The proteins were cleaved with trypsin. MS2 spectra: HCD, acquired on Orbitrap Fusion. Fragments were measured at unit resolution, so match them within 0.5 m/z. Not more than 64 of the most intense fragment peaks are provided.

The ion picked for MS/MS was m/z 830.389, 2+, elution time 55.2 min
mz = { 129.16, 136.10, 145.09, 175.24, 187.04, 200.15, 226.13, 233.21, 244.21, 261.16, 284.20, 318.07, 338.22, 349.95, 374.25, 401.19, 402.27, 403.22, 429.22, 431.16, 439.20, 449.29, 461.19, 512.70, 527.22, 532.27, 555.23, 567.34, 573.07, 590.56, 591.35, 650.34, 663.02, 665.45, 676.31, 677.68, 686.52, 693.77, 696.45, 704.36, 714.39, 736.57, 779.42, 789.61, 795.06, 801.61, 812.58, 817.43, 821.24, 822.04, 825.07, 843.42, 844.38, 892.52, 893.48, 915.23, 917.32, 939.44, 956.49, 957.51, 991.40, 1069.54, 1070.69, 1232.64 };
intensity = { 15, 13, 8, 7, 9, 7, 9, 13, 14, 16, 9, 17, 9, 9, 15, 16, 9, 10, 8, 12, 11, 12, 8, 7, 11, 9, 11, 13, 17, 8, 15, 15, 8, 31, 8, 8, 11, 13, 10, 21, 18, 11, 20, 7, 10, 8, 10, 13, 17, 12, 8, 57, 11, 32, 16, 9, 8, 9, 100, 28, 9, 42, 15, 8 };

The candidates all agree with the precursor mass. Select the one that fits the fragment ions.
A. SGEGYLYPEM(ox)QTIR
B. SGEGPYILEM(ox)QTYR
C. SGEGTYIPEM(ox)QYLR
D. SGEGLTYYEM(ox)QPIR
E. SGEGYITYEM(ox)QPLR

Candidate B: SGEGPYILEM(ox)QTYR. Looking at matched b and y ions, we get 5 for A, 15 for B, 4 for C, 5 for D and 6 for E.

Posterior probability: 0.99
Marked peaks: y1 175.24 | y2 338.22 | y3 439.20 | y4 567.34 | y5 714.39 | y6 843.42 | y7 956.49 | y8 1069.54 | y9 1232.64 | y10(2+) 665.45 | b2 145.09 | b6 591.35 | b7 704.36 | b8 817.43 | y7-NH3 939.44 | immonium Y 136.10 | y6+i 844.38 | y7+i 957.51 | y8+i 1070.69